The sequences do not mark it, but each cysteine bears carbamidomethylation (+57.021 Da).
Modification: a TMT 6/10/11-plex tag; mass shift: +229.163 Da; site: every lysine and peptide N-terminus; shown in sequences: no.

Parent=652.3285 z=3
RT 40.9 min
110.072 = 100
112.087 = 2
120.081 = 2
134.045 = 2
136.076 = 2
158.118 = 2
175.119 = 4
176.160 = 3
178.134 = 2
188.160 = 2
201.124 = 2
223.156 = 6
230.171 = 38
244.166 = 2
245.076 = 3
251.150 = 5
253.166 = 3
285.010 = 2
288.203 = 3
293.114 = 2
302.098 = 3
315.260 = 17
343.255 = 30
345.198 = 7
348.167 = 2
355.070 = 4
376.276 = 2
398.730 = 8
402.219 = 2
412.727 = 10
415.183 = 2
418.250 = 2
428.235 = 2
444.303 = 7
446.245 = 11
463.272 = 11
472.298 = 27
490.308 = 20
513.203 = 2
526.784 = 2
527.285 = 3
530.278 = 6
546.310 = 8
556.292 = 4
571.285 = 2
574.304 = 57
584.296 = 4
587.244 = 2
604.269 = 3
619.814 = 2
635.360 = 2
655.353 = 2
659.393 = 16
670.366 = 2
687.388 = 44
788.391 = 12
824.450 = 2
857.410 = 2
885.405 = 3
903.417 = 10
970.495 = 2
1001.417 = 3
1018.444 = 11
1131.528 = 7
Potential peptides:
  DTQLHLDDALRGQED [99%]
Modifications: only the fixed ones | Formula: C78[13C]4H132N23[15N]O31 | Backbone bonds with an ion: 11 of 14 | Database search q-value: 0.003 | Observed mass: 1953.964 Da | Cleavage: one end was not made by the enzyme
Peak identities:
110.072 = 100 "imm. H"
112.087 = 2 "imm. R-NH3"
120.081 = 2 "unassigned"
134.045 = 2 "y1"
136.076 = 2 "unassigned"
158.118 = 2 "unassigned"
175.119 = 4 "unassigned"
176.160 = 3 "unassigned"
178.134 = 2 "unassigned"
188.160 = 2 "unassigned"
201.124 = 2 "unassigned"
223.156 = 6 "int LH-CO"
230.171 = 38 "cleaved tag"
244.166 = 2 "unassigned"
245.076 = 3 "y2-H2O"
251.150 = 5 "int LH"
253.166 = 3 "unassigned"
285.010 = 2 "unassigned"
288.203 = 3 "unassigned"
293.114 = 2 "unassigned"
302.098 = 3 "int DDA"
315.260 = 17 "unassigned"
343.255 = 30 "unassigned"
345.198 = 7 "b1"
348.167 = 2 "unassigned"
355.070 = 4 "unassigned"
376.276 = 2 "unassigned"
398.730 = 8 "unassigned"
402.219 = 2 "unassigned"
412.727 = 10 "b5++"
415.183 = 2 "int LDDA"
418.250 = 2 "a2"
428.235 = 2 "b2-H2O"
444.303 = 7 "unassigned"
446.245 = 11 "b2"
463.272 = 11 "unassigned"
472.298 = 27 "unassigned"
490.308 = 20 "unassigned"
513.203 = 2 "unassigned"
526.784 = 2 "b7++"
527.285 = 3 "b7++ iso1"
530.278 = 6 "unassigned"
546.310 = 8 "a3"
556.292 = 4 "b3-H2O"
571.285 = 2 "unassigned"
574.304 = 57 "b3"
584.296 = 4 "b8++"
587.244 = 2 "y5-NH3"
604.269 = 3 "y5"
619.814 = 2 "b9++"
635.360 = 2 "unassigned"
655.353 = 2 "unassigned"
659.393 = 16 "a4"
670.366 = 2 "b4-NH3"
687.388 = 44 "b4"
788.391 = 12 "y7"
824.450 = 2 "b5"
857.410 = 2 "unassigned"
885.405 = 3 "y8-H2O"
903.417 = 10 "y8"
970.495 = 2 "unassigned"
1001.417 = 3 "y9-NH3"
1018.444 = 11 "y9"
1131.528 = 7 "y10"

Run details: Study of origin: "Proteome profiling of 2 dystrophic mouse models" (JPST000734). The biological source of the sample is Mus musculus. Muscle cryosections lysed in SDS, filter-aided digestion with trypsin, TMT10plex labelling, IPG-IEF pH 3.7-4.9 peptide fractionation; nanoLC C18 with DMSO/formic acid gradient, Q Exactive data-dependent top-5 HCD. Experimental condition: strain: C57BL/6 background; material: tibialis anterior muscle; health: mixed: healthy and Duchenne muscular dystrophy models; multiplexed genotypes: wild type, mdx, mdx52 (3 mice each); fraction: IEF fraction 14. Proteins were proteolysed with trypsin. Measured on Q Exactive (HCD).